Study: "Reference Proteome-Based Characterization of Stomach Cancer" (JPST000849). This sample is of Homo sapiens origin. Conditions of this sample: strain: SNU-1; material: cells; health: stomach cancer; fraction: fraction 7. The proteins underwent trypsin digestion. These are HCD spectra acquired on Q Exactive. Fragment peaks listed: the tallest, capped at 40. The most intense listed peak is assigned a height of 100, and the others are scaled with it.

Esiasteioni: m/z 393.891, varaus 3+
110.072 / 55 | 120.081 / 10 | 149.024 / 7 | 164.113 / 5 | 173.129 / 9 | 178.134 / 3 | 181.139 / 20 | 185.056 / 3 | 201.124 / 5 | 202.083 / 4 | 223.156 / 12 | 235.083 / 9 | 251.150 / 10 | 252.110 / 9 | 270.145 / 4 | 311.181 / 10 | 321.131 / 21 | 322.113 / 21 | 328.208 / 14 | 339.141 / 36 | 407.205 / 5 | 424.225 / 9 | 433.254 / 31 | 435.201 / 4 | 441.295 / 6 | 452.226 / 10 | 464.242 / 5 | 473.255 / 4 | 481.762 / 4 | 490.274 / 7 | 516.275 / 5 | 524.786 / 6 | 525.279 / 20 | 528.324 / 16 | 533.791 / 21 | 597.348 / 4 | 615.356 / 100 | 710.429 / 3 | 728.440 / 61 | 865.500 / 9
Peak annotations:
  181.139 y1 +R[Label:13C(6)]
  328.208 y2 +F
  441.295 y3 +L
  528.324 y4 +S
  615.356 y5 +S
  728.440 y6 +I
  865.500 y7 +H
  433.254 y7^2
  490.274 y8^2 +N
  533.791 y9^2 +S
  201.124 b2 +LS
  452.226 b4 +NH
  164.113 y1-NH3
  311.181 y2-NH3
  597.348 y5-H2O
  710.429 y6-H2O
  481.762 y8-NH3^2
  524.786 y9-H2O^2
  525.279 y9-NH3^2
  435.201 b4-NH3
  173.129 a2
  202.083 internal SN
  223.156 internal HI-CO
  251.150 internal HI
  252.110 internal NH
  321.131 internal SNH-H2O
  339.141 internal SNH
  110.072 imm H
  120.081 imm F
Plausible peptides:
* LSNHISSLFR[Label:13C(6)] | 0.99
Modified residues: a heavy SILAC label on R10
Intensity explained: 88%
Cleavages seen: 9 of 9
From protein: Glucose-6-phosphate 1-dehydrogenase (G6PD, P11413)
Protein's organism: Homo sapiens
Measured neutral mass: 1178.651 Da
Residues whose order the peaks leave open: none